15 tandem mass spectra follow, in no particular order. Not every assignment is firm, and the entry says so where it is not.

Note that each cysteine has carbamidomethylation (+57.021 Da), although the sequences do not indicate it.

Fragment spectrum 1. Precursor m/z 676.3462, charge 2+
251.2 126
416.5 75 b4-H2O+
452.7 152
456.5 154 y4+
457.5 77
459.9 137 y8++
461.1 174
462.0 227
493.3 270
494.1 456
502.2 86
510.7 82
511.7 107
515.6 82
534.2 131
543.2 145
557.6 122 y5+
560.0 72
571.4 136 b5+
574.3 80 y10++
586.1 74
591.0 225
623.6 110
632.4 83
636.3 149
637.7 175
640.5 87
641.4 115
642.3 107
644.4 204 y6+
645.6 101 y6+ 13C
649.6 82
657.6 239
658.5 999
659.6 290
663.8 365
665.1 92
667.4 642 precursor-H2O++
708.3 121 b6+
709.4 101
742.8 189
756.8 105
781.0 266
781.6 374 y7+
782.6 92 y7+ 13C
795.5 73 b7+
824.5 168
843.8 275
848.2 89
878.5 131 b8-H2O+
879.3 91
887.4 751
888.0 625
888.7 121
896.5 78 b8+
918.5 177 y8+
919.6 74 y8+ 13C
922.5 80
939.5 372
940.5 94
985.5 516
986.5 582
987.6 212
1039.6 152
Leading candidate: GFTQHHSTPLAR (high)

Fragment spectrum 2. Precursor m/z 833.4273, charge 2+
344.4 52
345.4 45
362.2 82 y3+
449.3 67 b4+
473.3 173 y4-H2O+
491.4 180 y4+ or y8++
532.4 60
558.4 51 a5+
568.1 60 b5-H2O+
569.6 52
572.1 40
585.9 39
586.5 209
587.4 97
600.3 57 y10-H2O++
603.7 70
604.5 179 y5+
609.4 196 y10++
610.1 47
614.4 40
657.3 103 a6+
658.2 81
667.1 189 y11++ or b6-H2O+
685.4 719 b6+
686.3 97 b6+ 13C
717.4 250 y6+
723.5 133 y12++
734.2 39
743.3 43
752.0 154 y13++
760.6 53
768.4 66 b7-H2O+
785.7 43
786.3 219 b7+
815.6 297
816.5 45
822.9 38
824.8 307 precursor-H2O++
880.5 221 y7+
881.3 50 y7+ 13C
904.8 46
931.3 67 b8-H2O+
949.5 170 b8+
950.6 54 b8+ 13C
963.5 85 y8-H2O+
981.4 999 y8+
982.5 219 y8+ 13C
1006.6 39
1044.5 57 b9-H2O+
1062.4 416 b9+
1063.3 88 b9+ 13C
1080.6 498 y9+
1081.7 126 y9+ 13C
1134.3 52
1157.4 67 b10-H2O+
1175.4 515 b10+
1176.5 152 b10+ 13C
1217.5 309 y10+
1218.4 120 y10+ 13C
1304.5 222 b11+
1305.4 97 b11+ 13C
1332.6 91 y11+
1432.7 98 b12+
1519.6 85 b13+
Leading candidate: YGLDHVTYLIEQSK (high)

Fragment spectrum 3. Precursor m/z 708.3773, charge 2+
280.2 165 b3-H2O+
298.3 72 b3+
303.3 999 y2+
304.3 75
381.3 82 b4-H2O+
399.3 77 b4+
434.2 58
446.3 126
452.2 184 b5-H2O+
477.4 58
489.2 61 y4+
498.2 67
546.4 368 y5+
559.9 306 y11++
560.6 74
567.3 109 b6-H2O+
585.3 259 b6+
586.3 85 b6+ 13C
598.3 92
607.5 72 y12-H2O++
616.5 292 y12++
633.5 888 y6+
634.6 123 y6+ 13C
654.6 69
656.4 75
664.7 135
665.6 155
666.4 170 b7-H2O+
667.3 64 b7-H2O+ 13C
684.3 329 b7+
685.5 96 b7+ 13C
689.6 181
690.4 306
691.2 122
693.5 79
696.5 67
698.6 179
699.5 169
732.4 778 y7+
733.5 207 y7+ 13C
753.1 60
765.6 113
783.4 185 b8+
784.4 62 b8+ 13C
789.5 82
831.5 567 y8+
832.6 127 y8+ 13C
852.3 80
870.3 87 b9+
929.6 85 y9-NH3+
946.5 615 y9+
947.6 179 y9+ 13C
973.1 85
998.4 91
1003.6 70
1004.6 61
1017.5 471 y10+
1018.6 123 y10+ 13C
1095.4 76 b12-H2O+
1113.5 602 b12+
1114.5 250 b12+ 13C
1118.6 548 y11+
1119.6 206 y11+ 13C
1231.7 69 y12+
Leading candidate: SPITADVVSGADKR (high)

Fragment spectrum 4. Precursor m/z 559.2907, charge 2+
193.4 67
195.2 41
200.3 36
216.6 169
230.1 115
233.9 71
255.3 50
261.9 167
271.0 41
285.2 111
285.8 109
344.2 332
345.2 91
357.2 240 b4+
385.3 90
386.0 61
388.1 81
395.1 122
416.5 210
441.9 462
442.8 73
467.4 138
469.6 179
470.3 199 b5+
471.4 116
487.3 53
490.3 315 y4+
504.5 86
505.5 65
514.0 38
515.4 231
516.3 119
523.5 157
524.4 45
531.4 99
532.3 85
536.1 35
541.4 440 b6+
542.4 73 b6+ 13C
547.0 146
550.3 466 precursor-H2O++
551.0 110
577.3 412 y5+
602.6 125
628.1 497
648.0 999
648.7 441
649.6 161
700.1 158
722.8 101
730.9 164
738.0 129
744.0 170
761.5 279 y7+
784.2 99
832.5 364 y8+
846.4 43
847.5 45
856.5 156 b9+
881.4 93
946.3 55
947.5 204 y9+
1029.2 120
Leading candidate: GIDALASDLDK (high)

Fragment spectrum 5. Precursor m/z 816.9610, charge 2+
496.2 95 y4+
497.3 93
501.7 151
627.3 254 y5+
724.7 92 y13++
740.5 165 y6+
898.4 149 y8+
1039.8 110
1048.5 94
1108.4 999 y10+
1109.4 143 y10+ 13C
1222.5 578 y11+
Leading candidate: AILLNPLSAIMYGTR (high)

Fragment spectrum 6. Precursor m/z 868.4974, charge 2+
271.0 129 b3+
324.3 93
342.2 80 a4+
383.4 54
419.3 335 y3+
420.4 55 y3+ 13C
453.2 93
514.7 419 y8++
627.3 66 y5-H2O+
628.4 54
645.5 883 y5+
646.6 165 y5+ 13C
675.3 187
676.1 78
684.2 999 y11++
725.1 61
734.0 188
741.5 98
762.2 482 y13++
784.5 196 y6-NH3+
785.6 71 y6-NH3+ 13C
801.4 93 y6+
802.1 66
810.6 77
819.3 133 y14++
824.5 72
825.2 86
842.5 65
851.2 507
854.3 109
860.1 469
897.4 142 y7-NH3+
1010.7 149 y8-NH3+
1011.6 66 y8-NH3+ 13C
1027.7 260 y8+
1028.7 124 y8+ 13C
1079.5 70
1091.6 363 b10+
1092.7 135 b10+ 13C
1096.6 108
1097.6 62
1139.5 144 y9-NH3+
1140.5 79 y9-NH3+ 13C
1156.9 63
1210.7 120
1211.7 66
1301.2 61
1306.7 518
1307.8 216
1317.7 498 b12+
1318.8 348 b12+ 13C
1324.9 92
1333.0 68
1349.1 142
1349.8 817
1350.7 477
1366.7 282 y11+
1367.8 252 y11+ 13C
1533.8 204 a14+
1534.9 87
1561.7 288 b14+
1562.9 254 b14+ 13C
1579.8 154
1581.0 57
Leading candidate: VNGVPIELIRPEMLR (high)

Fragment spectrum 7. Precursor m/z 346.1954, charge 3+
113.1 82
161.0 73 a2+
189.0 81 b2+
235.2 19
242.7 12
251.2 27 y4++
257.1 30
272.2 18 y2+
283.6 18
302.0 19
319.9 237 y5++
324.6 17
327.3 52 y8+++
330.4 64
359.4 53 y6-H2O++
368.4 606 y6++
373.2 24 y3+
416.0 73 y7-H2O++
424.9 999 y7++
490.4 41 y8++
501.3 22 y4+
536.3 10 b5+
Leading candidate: GMIPHKTPR (high)

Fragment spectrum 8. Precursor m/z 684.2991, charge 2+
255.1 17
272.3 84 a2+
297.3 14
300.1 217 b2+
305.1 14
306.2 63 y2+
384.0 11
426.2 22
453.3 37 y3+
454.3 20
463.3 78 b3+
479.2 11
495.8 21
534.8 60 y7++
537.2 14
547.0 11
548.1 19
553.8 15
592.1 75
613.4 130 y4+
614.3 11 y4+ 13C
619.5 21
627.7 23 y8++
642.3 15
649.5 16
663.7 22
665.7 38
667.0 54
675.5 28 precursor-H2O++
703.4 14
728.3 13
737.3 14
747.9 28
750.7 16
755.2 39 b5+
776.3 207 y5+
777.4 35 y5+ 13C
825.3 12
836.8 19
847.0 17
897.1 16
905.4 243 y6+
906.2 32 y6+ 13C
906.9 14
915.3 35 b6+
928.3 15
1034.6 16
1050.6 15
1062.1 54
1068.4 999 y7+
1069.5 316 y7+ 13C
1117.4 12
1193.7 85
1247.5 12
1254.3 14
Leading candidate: IWYEYCFMR (low); or LWYEYCFMR (low)
Leucine and isoleucine cannot be told apart here.

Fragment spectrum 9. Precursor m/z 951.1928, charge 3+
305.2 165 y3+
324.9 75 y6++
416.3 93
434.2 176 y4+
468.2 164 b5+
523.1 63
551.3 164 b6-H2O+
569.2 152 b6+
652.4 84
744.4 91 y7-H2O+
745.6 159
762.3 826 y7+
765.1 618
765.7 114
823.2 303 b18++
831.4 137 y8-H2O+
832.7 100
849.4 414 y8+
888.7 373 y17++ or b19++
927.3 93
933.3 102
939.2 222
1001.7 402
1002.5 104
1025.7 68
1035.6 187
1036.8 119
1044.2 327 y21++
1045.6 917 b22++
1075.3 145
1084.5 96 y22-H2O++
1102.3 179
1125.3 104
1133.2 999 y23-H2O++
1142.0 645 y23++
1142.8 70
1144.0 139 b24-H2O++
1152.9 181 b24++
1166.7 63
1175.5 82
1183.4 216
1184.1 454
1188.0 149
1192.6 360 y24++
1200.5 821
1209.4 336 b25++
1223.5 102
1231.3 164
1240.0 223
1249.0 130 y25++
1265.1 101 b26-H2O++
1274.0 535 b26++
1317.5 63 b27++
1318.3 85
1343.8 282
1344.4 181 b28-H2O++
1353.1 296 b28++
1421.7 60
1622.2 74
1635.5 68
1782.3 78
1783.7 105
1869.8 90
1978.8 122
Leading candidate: IAGLITPVPGGVGPMTIAMLLSNTLESAK (fairly high)

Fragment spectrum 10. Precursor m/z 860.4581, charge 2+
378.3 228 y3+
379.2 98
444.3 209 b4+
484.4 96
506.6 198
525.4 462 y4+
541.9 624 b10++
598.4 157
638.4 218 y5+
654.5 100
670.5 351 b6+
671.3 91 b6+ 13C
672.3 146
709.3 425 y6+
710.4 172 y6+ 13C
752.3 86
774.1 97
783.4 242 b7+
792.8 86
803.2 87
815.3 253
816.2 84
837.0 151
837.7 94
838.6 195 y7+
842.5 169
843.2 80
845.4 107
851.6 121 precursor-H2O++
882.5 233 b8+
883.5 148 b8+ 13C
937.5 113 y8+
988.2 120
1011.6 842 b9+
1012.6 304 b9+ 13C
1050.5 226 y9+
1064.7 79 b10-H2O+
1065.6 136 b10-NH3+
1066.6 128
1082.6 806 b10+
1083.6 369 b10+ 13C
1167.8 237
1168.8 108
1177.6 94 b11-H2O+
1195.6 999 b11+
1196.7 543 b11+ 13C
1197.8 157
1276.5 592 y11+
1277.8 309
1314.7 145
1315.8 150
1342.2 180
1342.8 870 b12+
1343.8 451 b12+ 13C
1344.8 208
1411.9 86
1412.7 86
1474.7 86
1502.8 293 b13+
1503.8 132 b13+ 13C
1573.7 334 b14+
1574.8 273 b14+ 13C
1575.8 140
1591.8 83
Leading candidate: SSLRPEIVEALFCAK (high)

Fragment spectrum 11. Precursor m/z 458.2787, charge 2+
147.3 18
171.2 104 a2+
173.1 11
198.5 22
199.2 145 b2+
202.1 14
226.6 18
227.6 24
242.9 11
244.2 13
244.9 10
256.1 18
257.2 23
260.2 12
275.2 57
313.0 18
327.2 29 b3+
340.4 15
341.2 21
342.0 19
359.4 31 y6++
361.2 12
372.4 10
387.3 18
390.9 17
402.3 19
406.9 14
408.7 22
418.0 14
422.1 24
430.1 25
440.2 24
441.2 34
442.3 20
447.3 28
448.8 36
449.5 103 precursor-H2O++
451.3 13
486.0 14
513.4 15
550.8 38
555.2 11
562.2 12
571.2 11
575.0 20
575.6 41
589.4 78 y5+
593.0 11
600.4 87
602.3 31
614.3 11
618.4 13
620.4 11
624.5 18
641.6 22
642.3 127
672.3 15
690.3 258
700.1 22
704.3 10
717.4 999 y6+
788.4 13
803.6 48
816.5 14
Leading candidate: VVQDITLK (high)

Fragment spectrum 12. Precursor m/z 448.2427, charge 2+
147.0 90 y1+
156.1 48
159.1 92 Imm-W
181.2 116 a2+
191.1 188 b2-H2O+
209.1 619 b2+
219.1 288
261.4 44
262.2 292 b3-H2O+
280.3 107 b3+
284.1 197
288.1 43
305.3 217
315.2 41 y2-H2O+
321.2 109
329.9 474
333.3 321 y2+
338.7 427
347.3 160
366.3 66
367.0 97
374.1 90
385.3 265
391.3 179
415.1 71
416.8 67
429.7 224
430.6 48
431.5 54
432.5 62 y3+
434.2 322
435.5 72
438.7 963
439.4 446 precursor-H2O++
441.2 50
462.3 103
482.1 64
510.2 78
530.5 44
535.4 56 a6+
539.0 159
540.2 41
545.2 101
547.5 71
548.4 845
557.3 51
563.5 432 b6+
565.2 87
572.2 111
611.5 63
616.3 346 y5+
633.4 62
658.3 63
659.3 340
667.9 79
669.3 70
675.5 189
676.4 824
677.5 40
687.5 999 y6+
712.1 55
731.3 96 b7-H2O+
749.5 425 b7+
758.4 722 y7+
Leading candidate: HAAPSVWK (high)

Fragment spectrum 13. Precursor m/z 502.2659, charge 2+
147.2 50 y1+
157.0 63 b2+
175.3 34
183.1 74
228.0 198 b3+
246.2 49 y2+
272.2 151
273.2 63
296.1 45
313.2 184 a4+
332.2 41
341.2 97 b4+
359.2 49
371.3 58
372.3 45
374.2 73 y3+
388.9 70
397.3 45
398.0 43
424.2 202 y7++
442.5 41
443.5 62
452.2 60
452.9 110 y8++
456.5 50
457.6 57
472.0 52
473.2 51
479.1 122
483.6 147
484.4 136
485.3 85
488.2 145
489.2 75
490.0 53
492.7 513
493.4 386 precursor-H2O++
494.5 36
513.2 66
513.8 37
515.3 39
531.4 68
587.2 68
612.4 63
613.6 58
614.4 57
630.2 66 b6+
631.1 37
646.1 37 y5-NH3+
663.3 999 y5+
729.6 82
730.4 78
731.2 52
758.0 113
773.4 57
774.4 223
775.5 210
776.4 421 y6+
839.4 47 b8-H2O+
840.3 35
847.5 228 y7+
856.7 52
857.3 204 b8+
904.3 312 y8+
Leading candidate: VGALCEQVK (high)

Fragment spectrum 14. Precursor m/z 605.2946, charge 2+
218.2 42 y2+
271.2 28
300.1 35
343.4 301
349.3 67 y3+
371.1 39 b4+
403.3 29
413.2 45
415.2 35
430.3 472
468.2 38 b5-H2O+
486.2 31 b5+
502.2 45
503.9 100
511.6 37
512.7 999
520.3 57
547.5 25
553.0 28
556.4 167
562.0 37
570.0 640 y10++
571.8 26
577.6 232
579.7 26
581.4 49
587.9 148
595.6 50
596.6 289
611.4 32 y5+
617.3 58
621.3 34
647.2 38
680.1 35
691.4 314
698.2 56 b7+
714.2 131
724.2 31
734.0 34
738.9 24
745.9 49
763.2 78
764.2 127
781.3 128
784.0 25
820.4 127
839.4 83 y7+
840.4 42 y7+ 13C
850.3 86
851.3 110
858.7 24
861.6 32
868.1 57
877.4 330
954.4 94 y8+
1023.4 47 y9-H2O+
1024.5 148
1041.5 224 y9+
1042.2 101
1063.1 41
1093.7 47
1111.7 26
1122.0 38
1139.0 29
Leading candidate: APSDDLVYMAK (high)

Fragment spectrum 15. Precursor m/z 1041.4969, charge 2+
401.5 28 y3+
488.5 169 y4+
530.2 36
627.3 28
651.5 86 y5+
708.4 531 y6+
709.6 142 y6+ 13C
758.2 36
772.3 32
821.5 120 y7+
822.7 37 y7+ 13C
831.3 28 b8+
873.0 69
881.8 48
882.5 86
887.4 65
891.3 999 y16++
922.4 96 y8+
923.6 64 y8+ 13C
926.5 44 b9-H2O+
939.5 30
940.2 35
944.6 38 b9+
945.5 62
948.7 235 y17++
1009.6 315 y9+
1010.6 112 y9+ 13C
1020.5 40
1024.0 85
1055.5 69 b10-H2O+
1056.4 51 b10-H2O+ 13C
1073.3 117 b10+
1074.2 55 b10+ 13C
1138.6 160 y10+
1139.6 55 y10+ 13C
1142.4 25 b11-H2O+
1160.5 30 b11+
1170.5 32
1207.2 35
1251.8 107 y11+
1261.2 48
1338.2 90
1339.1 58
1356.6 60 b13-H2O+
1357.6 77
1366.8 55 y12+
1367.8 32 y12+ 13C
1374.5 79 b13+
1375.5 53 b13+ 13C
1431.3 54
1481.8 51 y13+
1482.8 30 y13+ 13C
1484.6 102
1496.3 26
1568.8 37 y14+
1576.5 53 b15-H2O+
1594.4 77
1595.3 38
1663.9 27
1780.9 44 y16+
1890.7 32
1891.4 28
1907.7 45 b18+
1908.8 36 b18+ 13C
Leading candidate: SVDPDSDDLESTIGYSLLR (high)

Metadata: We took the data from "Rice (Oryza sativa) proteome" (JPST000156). The sample was sourced from Oryza sativa. Shotgun proteogenomics of undifferentiated cultured rice cells to build a proteome database that maps peptides to the rice genome and finds novel gene features. Tryptic digests were analysed unfractionated or after strong cation exchange or isoelectric focusing fractionation. Tryptic digests of cultured rice cell proteins, optionally fractionated by SCX or IEF; nanoLC-MS/MS on an LTQ Orbitrap hybrid ion trap-orbitrap. The digest was prepared with trypsin. Spectrometer: LTQ Orbitrap. Fragments were measured at unit resolution, so match them within 0.5 m/z.